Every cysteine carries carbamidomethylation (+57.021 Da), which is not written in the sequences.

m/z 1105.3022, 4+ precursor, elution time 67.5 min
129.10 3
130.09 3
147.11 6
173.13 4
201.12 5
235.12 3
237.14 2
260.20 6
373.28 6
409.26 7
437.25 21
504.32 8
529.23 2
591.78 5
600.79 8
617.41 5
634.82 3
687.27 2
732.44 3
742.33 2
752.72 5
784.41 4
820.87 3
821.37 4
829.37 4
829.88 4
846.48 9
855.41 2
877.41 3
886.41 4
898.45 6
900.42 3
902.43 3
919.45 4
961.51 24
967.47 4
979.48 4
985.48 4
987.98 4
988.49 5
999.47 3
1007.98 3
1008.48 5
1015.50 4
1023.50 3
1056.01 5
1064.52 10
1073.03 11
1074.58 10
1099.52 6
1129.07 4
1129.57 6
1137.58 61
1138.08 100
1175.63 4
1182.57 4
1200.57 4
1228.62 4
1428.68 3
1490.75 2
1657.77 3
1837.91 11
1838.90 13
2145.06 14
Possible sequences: {"LGEDNINVVEGNEQFISASKSIVHPSYNSNTLN(deam)NDIMLIK": "85%"}
PTMs: deamidation on N33
Theoretical neutral mass: 4417.1748 Da
Precursor error: +1.1 ppm
Backbone bonds with an ion: 16 of 39
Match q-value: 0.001
Source protein: Serine protease 1 (PRSS1, P00760)
Protein positions: 73-112
Order not shown by the fragments: L1-N5, I6-V8, V9-K20, S21-V23, P25-Y27, N28-N30
Identified fragments: 147.11: y1, 260.20: y2, 373.28: y3, 504.32: y4, 617.41: y5, 732.44: y6, 846.48: y7, 961.51: y8, 1074.58: y9, 1175.63: y10, 1490.75: y13, 1837.91: y16, 919.45: y16(2+), 987.98: y17(2+), 1137.58: y20(2+), 529.23: b5, 855.41: b8, 2145.06: b20, 1073.03: b20(2+), 129.10: y1-H2O, 130.09: y1-NH3, 979.48: y17-NH3(2+), 1129.07: y20-NH3(2+), 1064.52: b20-NH3(2+), 173.13: int IS-CO, 201.12: int IS, 235.12: int HP, 237.14: int VH, 437.25: int SIVH, 988.49: y17(2+) iso1, 1129.57: y20-NH3(2+) iso1, 1138.08: y20(2+) iso1, 1838.90: y16 iso1

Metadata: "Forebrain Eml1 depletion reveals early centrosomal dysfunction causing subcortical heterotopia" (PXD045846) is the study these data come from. The sample was taken from Mus musculus. Conditions of this sample: strain: Neuro2A; material: cells; genotype: BioID-EML1 wild type; treatment: biotin; dose: 0.05 mM; extract: streptavidin pull-down of biotinylated proteins. Digest: trypsin. Run on Q Exactive, fragmented with HCD.